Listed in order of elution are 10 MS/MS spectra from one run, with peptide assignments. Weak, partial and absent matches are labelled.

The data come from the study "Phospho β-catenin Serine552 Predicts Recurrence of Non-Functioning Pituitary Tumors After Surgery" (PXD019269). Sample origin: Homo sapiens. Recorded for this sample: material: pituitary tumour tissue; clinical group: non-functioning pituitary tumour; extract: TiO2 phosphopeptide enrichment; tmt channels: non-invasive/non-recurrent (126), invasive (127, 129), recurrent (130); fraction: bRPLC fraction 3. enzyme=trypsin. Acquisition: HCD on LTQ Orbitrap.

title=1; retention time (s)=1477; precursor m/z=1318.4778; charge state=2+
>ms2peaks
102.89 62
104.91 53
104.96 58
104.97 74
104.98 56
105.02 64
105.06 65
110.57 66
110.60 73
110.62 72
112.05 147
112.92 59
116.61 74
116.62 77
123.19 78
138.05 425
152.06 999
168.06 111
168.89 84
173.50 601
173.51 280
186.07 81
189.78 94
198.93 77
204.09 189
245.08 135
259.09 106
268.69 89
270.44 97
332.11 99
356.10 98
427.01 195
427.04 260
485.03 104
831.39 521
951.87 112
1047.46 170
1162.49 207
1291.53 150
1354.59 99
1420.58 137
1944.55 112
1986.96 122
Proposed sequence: (tmt)-EVEEDSEDEEM(ox)SEDEEDDSSG [0.85]
Modifications: a TMT 6/10/11-plex tag on the N-terminus and oxidation on M11 | Monoisotopic mass: 2634.9449 Da | Protein's organism: Homo sapiens
Ion assignments: 831.39 is b5 | 1047.46 is b7 | 1162.49 is b8 | 1291.53 is b9 | 1420.58 is b10

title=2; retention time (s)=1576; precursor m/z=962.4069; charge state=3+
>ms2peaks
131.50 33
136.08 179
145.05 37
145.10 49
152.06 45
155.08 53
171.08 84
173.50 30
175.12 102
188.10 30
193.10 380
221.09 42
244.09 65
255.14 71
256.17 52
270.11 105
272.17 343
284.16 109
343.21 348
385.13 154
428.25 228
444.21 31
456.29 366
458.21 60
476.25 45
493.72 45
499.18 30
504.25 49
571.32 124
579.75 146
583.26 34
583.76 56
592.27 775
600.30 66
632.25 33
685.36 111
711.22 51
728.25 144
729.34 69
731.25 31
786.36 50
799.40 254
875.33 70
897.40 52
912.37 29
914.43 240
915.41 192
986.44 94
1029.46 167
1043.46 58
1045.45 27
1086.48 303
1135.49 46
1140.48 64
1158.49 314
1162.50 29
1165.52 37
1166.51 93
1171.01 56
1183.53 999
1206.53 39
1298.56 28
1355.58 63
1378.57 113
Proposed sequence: no reliable match

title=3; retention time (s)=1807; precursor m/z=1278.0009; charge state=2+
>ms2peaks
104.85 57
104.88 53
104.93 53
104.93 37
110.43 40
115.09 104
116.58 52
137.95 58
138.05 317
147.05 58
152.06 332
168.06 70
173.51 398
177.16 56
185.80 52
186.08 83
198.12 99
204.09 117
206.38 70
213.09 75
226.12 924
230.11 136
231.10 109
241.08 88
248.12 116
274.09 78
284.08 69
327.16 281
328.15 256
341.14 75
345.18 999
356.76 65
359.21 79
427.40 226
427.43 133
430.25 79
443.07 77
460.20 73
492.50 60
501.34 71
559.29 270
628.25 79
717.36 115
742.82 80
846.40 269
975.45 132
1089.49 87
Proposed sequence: (tmt)-EAEGTEEGGEEEDDEEMDPQT [0.99]
Modifications: a TMT 6/10/11-plex tag on the N-terminus | Monoisotopic mass: 2553.9864 Da | Protein's organism: Homo sapiens
Ion assignments: 198.12 is PQ-CO internal | 213.09 is DP internal | 226.12 is PQ internal | 230.11 is y2-H2O | 231.10 is y2-NH3 | 248.12 is y2 | 327.16 is y3-H2O | 328.15 is y3-NH3 | 341.14 is DPQ internal | 345.18 is y3 | 359.21 is b1 | 430.25 is b2 | 460.20 is y4 | 559.29 is b3 | 717.36 is b5 | 846.40 is b6 | 975.45 is b7 | 1089.49 is b9

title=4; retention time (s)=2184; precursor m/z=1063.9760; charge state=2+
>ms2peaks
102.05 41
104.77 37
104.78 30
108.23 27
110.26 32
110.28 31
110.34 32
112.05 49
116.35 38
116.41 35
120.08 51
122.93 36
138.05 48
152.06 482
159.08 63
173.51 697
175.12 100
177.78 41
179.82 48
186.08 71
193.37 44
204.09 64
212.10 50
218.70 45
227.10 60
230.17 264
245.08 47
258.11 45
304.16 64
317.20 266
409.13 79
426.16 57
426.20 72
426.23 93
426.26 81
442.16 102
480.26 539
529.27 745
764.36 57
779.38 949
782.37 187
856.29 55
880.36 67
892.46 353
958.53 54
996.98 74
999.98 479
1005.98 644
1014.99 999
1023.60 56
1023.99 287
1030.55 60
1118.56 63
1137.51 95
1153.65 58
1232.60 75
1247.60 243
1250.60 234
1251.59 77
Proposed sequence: (tmt)-SYPSDLPEEPSS(ph)PQER [0.90]; (tmt)-SYPSDLPEEPS(ph)SPQER [0.10]
Too few site-determining ions to place the modification firmly.
Modifications: a TMT 6/10/11-plex tag on the N-terminus and phosphorylation on S12 | Monoisotopic mass: 2125.9408 Da | Protein's organism: Homo sapiens
Ion assignments (first sequence): 102.05 is immonium E | 175.12 is y1 | 227.10 is PE internal | 230.17 is whole tag | 258.11 is QE internal | 304.16 is y2 | 317.20 is b1 | 480.26 is b2 | 529.27 is y4 | 779.38 is b5 | 782.37 is y7-H3PO4 | 880.36 is y7 | 892.46 is b6 | 1014.99 is precursor-H3PO4 2+ | 1118.56 is b8 | 1137.51 is y10-H3PO4 | 1247.60 is b9 | 1250.60 is y11-H3PO4

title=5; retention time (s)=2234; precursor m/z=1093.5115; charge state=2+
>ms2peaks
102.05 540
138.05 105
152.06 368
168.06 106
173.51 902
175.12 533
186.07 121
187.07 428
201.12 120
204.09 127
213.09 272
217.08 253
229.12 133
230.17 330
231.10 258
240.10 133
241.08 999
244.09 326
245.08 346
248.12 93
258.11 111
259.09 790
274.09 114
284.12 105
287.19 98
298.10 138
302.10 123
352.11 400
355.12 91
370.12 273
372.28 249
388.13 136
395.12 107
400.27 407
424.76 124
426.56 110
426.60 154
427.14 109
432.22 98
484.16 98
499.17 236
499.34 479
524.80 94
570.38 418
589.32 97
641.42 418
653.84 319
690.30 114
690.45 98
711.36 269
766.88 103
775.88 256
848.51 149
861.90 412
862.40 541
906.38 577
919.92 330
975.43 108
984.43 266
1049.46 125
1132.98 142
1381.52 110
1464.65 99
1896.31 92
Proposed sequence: (tmt)-GLVAAYSGESDSEEEQER isolated at M+1 [0.99]
Modifications: a TMT 6/10/11-plex tag on the N-terminus | Monoisotopic mass: 2184.0021 Da | Protein's organism: Homo sapiens
Ion assignments: 102.05 is immonium E | 175.12 is y1 | 230.17 is whole tag | 287.19 is b1 | 370.12 is EEE-H2O internal | 372.28 is a2 | 388.13 is EEE internal | 400.27 is b2 | 432.22 is y3 | 499.34 is b3 | 570.38 is b4 | 641.42 is b5 | 690.30 is y5 | 906.38 is y7

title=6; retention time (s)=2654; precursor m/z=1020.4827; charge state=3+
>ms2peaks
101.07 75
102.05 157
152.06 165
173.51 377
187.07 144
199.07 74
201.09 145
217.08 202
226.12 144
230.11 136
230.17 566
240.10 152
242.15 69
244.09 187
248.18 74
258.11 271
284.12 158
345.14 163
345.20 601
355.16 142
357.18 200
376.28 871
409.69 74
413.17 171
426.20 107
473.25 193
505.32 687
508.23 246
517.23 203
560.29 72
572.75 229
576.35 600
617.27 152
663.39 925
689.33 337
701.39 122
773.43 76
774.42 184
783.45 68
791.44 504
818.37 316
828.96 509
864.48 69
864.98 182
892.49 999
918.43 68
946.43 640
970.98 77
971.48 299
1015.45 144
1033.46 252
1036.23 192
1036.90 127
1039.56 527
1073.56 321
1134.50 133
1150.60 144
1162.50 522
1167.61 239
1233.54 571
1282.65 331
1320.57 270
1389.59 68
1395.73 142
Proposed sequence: (tmt)-N(deam)QSEEQSEASSEQLDQFTQSAEK(tmt) [0.95]
Modifications: a TMT 6/10/11-plex tag on the N-terminus, deamidation on N1 and a TMT 6/10/11-plex tag on K23 | Monoisotopic mass: 3058.4257 Da | Protein's organism: Homo sapiens
Ion assignments: 101.07 is immonium Q | 102.05 is immonium E | 199.07 is SE-H2O internal | 201.09 is EA internal | 217.08 is SE internal | 230.11 is TQ internal | 230.17 is whole tag | 240.10 is EQ-H2O internal | 242.15 is QL internal | 244.09 is DQ internal | 258.11 is EQ internal | 345.14 is QSE internal | 345.20 is b1 | 357.18 is QLD internal | 376.28 is y1 | 473.25 is b2 | 505.32 is y2 | 560.29 is b3 | 576.35 is y3 | 663.39 is y4 | 689.33 is b4 | 773.43 is y5-H2O | 774.42 is y5-NH3 | 791.44 is y5 | 818.37 is b5 | 892.49 is y6 | 918.43 is a6 | 946.43 is b6 | 1015.45 is b7-H2O | 1033.46 is b7 | 1039.56 is y7 | 1134.50 is a8 | 1150.60 is y8-NH3 | 1162.50 is b8 | 1167.61 is y8 | 1233.54 is b9 | 1282.65 is y9 | 1320.57 is b10 | 1389.59 is b11-H2O | 1395.73 is y10

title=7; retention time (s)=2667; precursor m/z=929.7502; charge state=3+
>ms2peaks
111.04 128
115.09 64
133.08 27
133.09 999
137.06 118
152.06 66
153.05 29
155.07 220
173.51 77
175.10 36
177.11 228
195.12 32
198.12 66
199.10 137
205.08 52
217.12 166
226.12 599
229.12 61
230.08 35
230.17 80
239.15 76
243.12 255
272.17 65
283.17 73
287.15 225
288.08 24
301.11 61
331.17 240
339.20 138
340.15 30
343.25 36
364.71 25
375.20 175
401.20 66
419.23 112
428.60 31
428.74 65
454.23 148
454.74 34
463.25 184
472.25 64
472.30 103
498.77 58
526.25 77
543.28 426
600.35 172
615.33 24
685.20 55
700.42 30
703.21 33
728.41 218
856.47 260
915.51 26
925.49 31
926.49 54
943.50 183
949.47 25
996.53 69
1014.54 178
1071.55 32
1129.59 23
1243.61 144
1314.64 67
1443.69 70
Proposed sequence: (tmt)-LEQQQSAGGDAEGGGDDGDEVPQIDA [0.99]
Modifications: a TMT 6/10/11-plex tag on the N-terminus | Monoisotopic mass: 2786.2318 Da | Protein's organism: Homo sapiens
Ion assignments: 205.08 is y2 | 230.08 is GGD internal | 230.17 is whole tag | 288.08 is GDD internal | 301.11 is AGGD internal | 339.20 is PQI internal | 343.25 is b1 | 454.23 is EVPQ internal | 472.30 is b2 | 526.25 is y5-NH3 | 543.28 is y5 | 600.35 is b3 | 700.42 is a4 | 728.41 is b4 | 856.47 is b5 | 915.51 is a6 | 925.49 is b6-H2O | 926.49 is b6-NH3 | 943.50 is b6 | 996.53 is b7-H2O | 1014.54 is b7 | 1071.55 is b8 | 1243.61 is b10 | 1314.64 is b11 | 1443.69 is b12

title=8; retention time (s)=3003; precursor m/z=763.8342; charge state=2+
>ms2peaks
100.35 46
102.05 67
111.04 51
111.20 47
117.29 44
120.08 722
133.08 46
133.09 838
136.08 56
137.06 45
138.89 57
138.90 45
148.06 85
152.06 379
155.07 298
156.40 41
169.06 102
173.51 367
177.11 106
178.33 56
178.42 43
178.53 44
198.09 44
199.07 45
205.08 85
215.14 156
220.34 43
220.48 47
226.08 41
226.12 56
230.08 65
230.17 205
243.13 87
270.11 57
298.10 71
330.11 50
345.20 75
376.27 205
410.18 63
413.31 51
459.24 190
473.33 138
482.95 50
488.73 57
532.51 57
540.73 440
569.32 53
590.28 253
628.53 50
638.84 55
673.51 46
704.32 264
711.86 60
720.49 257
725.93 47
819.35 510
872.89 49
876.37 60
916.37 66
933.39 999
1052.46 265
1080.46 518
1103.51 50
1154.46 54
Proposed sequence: (tmt)-DNMNDNFLEGE [0.99]
Modifications: a TMT 6/10/11-plex tag on the N-terminus | Monoisotopic mass: 1525.6558 Da | Protein's organism: Homo sapiens
Ion assignments: 102.05 is immonium E | 120.08 is immonium F | 148.06 is y1 | 205.08 is y2 | 230.17 is whole tag | 345.20 is b1 | 459.24 is b2 | 590.28 is b3 | 704.32 is b4 | 819.35 is b5 | 916.37 is b6-NH3 | 933.39 is b6 | 1052.46 is a7 | 1080.46 is b7

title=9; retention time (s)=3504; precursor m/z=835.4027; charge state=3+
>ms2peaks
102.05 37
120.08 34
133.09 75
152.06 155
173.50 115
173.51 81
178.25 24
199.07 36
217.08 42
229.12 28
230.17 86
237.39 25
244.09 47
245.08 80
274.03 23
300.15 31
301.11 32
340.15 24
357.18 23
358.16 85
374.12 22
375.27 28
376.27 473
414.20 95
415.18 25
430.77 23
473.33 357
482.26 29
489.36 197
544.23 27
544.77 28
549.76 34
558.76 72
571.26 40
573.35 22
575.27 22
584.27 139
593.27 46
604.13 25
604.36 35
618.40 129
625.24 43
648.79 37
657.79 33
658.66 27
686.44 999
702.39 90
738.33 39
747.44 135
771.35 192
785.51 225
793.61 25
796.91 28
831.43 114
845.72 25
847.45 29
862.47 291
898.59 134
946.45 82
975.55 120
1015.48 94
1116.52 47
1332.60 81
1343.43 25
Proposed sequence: (tmt)-ITEEEDS(ph)TSEVLDEELK(tmt) [0.90]; (tmt)-ITEEEDST(ph)SEVLDEELK(tmt) [0.10]
Too few site-determining ions to place the modification firmly.
Modifications: a TMT 6/10/11-plex tag on the N-terminus, phosphorylation on S7 and a TMT 6/10/11-plex tag on K17 | Monoisotopic mass: 2503.1872 Da | Protein's organism: Homo sapiens
Ion assignments (first sequence): 102.05 is immonium E | 230.17 is whole tag | 340.15 is LDE-H2O internal | 358.16 is LDE internal | 374.12 is EED internal | 376.27 is y1 | 489.36 is y2 | 618.40 is y3 | 702.39 is b4 | 747.44 is y4 | 831.43 is b5 | 862.47 is y5 | 946.45 is b6 | 975.55 is y6 | 1015.48 is b7-H3PO4 | 1116.52 is b8-H3PO4 | 1332.60 is b10-H3PO4

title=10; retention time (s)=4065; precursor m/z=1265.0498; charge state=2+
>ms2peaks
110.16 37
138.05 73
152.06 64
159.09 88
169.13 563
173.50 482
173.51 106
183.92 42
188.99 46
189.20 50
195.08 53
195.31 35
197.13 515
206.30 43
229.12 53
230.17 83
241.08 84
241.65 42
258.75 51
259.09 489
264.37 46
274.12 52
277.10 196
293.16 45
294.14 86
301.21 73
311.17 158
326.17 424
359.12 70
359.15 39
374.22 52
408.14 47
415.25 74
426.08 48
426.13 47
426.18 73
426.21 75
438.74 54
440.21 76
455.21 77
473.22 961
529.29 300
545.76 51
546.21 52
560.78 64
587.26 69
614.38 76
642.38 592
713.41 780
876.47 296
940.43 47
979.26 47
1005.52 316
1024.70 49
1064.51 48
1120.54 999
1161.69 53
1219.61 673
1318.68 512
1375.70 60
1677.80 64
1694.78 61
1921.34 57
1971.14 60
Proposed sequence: (tmt)-ANNIAY(ph)EDVVGGEDWNPVEE [0.85]
Modifications: a TMT 6/10/11-plex tag on the N-terminus and phosphorylation on Y6 | Monoisotopic mass: 2528.0947 Da | Protein's organism: Homo sapiens
Ion assignments: 159.09 is immonium W | 230.17 is whole tag | 259.09 is y2-H2O | 277.10 is y2 | 301.21 is b1 | 311.17 is NPV internal | 326.17 is PVE internal | 359.12 is GGED internal | 415.25 is b2 | 440.21 is NPVE internal | 455.21 is y4-H2O | 473.22 is y4 | 529.29 is b3 | 587.26 is y5 | 614.38 is a4 | 642.38 is b4 | 713.41 is b5